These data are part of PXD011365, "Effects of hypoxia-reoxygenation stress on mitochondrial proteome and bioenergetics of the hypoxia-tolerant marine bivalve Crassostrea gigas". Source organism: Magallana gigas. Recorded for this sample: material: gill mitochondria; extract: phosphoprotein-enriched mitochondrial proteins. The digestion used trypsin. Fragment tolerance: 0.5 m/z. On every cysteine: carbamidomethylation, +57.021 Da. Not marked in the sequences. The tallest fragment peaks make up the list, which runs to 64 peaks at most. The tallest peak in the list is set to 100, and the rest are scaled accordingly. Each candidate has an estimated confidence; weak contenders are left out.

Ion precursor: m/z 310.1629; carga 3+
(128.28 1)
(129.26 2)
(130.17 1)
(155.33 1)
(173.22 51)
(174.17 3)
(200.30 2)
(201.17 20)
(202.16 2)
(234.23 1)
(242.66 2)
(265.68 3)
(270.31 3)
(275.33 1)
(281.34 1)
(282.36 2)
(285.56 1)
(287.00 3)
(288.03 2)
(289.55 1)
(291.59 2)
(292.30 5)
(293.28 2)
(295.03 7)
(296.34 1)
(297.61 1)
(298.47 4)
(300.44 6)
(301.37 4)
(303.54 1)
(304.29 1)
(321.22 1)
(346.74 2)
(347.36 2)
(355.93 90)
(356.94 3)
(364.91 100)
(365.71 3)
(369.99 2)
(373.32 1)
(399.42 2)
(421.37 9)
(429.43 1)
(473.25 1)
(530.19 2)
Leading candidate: SIEDHISK, 99%
PTMs: none | Elemental formula: C39H65N11O15 | Precursor error: +0.8 ppm | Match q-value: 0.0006 | Observed mass: 927.467 Da | Residues the ladder does not order: D4-H5, I6-K8
Matched peaks: 173.22 (a2+), 201.17 (b2+), 300.44 (y5++), 347.36 (y3+), 355.93 (y6-H2O++), 364.91 (y6++), 421.37 (y7++)